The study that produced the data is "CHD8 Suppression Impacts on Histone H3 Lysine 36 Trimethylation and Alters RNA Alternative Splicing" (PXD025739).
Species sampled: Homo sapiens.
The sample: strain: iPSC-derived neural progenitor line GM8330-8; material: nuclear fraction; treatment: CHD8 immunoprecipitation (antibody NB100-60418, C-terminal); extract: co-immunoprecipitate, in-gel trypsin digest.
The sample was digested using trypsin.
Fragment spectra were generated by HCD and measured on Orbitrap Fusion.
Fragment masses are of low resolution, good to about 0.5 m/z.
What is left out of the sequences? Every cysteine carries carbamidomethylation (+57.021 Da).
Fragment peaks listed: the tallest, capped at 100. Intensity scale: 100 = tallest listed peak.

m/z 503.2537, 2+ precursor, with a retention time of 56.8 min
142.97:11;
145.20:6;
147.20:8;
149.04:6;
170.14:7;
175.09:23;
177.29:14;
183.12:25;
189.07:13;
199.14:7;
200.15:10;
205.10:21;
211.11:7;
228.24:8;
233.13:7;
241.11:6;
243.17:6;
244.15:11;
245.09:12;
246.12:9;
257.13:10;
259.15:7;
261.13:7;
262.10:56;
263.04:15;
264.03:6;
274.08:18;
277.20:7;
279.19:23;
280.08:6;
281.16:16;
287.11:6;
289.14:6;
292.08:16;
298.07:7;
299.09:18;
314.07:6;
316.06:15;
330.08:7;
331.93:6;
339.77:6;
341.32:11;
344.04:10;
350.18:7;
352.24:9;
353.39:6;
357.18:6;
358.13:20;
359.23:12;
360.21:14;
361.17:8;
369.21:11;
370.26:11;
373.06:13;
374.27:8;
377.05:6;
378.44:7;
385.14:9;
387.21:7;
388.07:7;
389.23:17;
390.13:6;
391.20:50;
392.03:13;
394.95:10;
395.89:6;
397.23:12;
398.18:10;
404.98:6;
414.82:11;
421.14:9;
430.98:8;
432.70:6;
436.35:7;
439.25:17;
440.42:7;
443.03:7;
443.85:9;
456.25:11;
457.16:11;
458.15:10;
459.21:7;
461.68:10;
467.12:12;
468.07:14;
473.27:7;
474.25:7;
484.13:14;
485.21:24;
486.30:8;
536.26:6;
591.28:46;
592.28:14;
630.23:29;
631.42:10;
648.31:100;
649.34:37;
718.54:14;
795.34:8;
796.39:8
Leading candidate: [Gln->pyro-Glu]-QVFGSLESR (prob. 99%)
Mods: cyclisation to pyroglutamate on the N-terminus
Theoretical neutral mass: 1004.4927 Da
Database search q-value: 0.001
From protein: Paraneoplastic antigen Ma2 (PNMA2, Q9UL42)
Location: 239-247
Measured neutral mass: 1004.493 Da
Identified fragments: 648.31 [y6] | 262.10 [y2] | 391.20 [y3] | 591.28 [y5] | 649.34 [y6 13C] | 183.12 [a2] | 485.21 [b5-NH3] | 175.09 [y1] | 358.13 [b3] | 592.28 [y5 13C] | 392.03 [y3 13C] | 245.09 [y2-NH3] | 397.23 [b4-H2O] | 795.34 [y7] | 330.08 [a3] | 474.25 [a5] | 387.21 [a4] | 211.11 [b2]